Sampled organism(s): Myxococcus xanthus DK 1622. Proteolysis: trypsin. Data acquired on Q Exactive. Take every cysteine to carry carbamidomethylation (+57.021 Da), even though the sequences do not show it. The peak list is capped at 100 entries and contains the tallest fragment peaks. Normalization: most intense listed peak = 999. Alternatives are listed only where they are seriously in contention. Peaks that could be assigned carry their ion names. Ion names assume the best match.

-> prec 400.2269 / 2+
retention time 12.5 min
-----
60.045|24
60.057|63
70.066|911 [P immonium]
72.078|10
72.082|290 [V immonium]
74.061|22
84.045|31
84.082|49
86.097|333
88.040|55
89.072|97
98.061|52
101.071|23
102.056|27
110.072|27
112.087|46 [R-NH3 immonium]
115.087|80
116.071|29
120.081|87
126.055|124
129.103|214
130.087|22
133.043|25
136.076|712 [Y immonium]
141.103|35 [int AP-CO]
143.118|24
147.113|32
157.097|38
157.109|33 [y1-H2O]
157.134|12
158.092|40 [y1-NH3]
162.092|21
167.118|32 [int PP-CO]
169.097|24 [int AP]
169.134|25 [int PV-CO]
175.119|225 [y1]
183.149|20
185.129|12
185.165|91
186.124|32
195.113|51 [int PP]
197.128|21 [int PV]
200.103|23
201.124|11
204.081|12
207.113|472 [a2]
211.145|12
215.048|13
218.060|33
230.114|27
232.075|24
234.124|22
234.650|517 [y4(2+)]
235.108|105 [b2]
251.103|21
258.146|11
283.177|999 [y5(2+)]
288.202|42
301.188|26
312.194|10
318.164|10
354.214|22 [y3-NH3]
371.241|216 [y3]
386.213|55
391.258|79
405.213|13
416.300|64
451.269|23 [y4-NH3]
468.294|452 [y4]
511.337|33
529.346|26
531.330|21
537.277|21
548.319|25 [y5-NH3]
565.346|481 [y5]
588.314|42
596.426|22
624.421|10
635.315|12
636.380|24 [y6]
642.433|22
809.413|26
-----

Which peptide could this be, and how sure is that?
YAPPPVR
Match confidence: 99%

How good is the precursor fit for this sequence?
Theoretical m/z 400.2267; mass error +0.5 ppm.

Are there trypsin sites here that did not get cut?
Zero.